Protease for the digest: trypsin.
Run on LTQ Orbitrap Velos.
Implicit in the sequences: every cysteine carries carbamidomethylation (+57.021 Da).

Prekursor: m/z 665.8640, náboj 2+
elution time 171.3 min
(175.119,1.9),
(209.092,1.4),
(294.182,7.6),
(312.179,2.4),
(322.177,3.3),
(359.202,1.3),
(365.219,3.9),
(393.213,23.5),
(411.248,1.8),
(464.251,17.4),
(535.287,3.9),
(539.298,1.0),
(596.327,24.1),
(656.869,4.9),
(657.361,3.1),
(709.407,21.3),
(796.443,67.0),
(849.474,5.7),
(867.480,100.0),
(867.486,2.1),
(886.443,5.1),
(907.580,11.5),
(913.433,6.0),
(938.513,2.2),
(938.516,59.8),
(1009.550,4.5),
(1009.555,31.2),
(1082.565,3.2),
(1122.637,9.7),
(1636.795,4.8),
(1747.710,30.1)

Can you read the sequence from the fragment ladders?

Precursor neutral mass is 1329.713 Da (m/z 665.8640, charge state 2+).

y series, read from the C-terminus, beginning at water plus a proton (19.018):
y1 175.119: +156.101 = R
y2 312.179: +137.060 = H
y3 411.248: +99.069 = V
y5 596.327: +185.079 = possibly A + N, or G + Q
y6 709.407: +113.080 = L/I
y7 796.443: +87.036 = S
y8 867.480: +71.037 = A
y9 938.516: +71.036 = A
y10 1009.555: +71.039 = A
y11 1122.637: +113.082 = L/I
The last y ion falls 208.08 short of MH+, which corresponds to possibly A + H

b-ion series, N-terminus onward, starting at 1.007 (a proton):
b2 209.092: +208.085 = possibly A + H
b3 322.177: +113.085 = L/I
b4 393.213: +71.036 = A
b5 464.251: +71.038 = A
b6 535.287: +71.036 = A

Reading, N- to C-terminus: <gap 208.085>LAAASL<gap 185.079>VHR (unresolved stretches are given as masses). Mass does not tell L from I, so L stands for either.

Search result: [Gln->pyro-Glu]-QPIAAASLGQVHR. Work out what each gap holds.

[Gln->pyro-Glu]-QP accounts for the 208.085 gap (calc. 208.085).
GQ accounts for the 185.079 gap (calc. 185.080).
Whole peptide: calculated 1329.715 Da, measured 1329.713.

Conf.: 99%
Labelled peaks:
867.480: y(8)
796.443: y(7)
938.516: y(9)
1009.555: y(10)
596.327: y(5)
393.213: b(4)
709.407: y(6)
464.251: b(5)
1122.637: y(11)
294.182: a(3)
849.474: y(8)-H2O
535.287: b(6)
365.219: a(4)
322.177: b(3)
312.179: y(2)
175.119: y(1)
411.248: y(3)
209.092: b(2)